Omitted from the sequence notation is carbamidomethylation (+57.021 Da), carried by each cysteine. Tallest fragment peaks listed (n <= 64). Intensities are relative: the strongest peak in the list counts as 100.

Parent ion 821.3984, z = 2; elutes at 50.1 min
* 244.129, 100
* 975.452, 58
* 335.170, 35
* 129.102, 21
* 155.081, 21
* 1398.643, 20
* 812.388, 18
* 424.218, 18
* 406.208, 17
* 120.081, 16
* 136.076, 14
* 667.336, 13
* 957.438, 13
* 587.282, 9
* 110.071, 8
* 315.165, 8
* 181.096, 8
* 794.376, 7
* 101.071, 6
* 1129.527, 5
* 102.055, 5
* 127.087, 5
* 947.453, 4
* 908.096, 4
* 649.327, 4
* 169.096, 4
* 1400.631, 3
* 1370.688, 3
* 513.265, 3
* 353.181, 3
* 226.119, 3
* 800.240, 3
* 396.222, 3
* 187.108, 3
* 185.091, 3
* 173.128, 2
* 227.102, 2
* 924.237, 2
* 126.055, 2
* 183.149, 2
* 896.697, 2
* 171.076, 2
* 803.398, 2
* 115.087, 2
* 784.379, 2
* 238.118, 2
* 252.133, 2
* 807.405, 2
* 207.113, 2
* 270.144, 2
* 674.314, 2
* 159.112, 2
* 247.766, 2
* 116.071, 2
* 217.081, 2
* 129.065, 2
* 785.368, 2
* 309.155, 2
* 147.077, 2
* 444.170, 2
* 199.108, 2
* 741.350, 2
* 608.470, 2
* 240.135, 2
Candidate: YPGPTAPGAYPGPTAPGA
ID confidence: very likely, 90%
Alternatives: none
Elemental formula: C76H108N18O23
Precursor mass error: -0.7 ppm
Share of listed intensity explained: 66%
Bonds covered: 8 of 17
Source protein: Galectin-3 (Lgals3, P16110)
Protein's organism: Mus musculus
Neutral mass: 1640.782 Da
Residues whose order the peaks leave open: Y1-A6, P7-G8, P11-G12, P13-T14, G17-A18
Assigned peaks:
* 244.129, 100 = y3+
* 975.452, 58 = b10+
* 335.170, 35 = unknown
* 129.102, 21 = unknown
* 155.081, 21 = PG internal
* 1398.643, 20 = b15+
* 812.388, 18 = b9+
* 424.218, 18 = PGPTA internal
* 406.208, 17 = unknown
* 120.081, 16 = unknown
* 136.076, 14 = imm. Y
* 667.336, 13 = y8+
* 957.438, 13 = b10-H2O+
* 587.282, 9 = b6+
* 110.071, 8 = unknown
* 315.165, 8 = y4+
* 181.096, 8 = PT-H2O internal
* 794.376, 7 = b9-H2O+
* 101.071, 6 = unknown
* 1129.527, 5 = b12+
* 102.055, 5 = unknown
* 127.087, 5 = PG-CO internal
* 947.453, 4 = a10+
* 908.096, 4 = unknown
* 649.327, 4 = y8-H2O+
* 169.096, 4 = AP internal
* 1400.631, 3 = unknown
* 1370.688, 3 = unknown
* 513.265, 3 = y6+
* 353.181, 3 = PGPT internal
* 226.119, 3 = y3-H2O+
* 800.240, 3 = unknown
* 396.222, 3 = unknown
* 187.108, 3 = unknown
* 185.091, 3 = unknown
* 173.128, 2 = unknown
* 227.102, 2 = unknown
* 924.237, 2 = unknown
* 126.055, 2 = unknown
* 183.149, 2 = unknown
* 896.697, 2 = unknown
* 171.076, 2 = unknown
* 803.398, 2 = unknown
* 115.087, 2 = unknown
* 784.379, 2 = unknown
* 238.118, 2 = unknown
* 252.133, 2 = PGP internal
* 807.405, 2 = unknown
* 207.113, 2 = unknown
* 270.144, 2 = PTA internal
* 674.314, 2 = unknown
* 159.112, 2 = unknown
* 247.766, 2 = unknown
* 116.071, 2 = unknown
* 217.081, 2 = unknown
* 129.065, 2 = y2-H2O+
* 785.368, 2 = unknown
* 309.155, 2 = unknown
* 147.077, 2 = y2+
* 444.170, 2 = unknown
* 199.108, 2 = PT internal
* 741.350, 2 = b8+
* 608.470, 2 = unknown
* 240.135, 2 = unknown

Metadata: The analysed material came from Mus musculus. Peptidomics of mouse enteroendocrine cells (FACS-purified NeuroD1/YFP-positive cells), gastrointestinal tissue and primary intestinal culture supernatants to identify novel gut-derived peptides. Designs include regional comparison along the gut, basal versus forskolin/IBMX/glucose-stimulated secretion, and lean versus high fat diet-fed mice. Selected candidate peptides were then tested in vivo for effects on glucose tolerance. The spectra come from peptides that were not subjected to protease digestion. Instrument for these spectra: Q Exactive.